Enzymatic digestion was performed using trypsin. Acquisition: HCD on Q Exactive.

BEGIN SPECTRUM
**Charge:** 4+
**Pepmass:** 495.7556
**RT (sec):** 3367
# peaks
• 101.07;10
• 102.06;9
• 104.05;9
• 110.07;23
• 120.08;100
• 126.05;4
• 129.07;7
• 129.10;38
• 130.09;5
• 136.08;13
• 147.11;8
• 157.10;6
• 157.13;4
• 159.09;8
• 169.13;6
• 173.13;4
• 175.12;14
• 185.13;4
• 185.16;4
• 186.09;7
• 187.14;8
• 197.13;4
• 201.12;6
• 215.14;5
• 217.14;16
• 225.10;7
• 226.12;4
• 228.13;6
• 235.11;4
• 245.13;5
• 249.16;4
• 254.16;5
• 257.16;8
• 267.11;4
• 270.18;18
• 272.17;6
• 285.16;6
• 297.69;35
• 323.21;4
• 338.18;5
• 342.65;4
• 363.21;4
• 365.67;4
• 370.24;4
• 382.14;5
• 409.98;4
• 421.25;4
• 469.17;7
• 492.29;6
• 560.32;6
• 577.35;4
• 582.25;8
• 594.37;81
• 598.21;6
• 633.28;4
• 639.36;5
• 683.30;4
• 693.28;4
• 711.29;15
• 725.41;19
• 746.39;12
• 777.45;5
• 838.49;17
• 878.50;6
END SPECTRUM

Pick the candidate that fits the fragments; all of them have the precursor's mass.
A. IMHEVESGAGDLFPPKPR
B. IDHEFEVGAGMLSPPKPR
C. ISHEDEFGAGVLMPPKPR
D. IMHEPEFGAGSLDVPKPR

Option C. Matched b and y ions by option: 6 for A, 5 for B, 12 for C and 4 for D.

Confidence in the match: very strong
Labelled peaks: 175.12 -> y1, 272.17 -> y2, 249.16 -> y4²⁺, 594.37 -> y5, 297.69 -> y5²⁺, 725.41 -> y6, 363.21 -> y6²⁺, 838.49 -> y7, 201.12 -> b2, 338.18 -> b3, 582.25 -> b5, 711.29 -> b6, 254.16 -> y2-H2O, 693.28 -> b6-H2O, 173.13 -> a2, 683.30 -> a6, 101.07 -> internal GA-CO, 129.07 -> internal GA, 129.10 -> internal GV-CO, 157.10 -> internal GV, 186.09 -> internal GAG, 217.14 -> internal LM-CO, 225.10 -> internal SH, 228.13 -> internal AGV, 245.13 -> internal LM, 267.11 -> internal HE, 270.18 -> internal GVL, 285.16 -> internal GAGV, 323.21 -> internal PPK, 382.14 -> internal HED, 469.17 -> internal SHED, 102.06 -> Imm-E, 104.05 -> Imm-M, 110.07 -> Imm-H, 120.08 -> Imm-F